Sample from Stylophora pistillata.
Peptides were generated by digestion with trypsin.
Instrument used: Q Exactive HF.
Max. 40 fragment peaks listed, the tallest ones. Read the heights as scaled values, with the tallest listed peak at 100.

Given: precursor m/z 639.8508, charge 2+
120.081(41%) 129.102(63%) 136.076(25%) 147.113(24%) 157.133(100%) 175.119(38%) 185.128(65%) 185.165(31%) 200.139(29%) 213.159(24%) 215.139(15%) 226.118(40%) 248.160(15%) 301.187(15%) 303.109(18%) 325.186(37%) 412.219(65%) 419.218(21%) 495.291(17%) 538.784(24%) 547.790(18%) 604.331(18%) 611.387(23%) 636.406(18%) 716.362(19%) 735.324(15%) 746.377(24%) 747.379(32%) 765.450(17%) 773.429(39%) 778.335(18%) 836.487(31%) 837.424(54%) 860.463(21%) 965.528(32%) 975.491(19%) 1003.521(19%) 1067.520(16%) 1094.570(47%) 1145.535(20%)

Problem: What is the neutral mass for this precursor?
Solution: Evaluating 2 × (m/z − 1.00728) gives 1277.687 Da.

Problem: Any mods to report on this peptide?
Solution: Nope.

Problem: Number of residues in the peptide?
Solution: 11 residues long.

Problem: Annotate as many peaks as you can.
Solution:
m/z 120.081: immonium F
m/z 129.102: y1-H2O
m/z 147.113: y1
m/z 157.133: a2
m/z 185.128: b2
m/z 248.160: y2
m/z 538.784: y9-H2O++
m/z 547.790: y9++
m/z 604.331: y10++
m/z 636.406: y5
m/z 765.450: y6
m/z 836.487: y7
m/z 965.528: y8
m/z 1094.570: y9

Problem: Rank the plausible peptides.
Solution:
1. ALEEAEKLFTK | 99%

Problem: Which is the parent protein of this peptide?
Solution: Collagen alpha-6(VI) chain (COL6A6, A0A2B4SLF6), residues 935 to 945 (shared; other genes: 1).

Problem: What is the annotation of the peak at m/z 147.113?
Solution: At m/z 147.113: y1, corresponding to the last residue (K), charge 1+.

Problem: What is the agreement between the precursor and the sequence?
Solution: The expected m/z is 639.8506, making the error +0.3 ppm.

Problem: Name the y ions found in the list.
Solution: y1, y2, y5, y6, y7, y8, y9 and y10.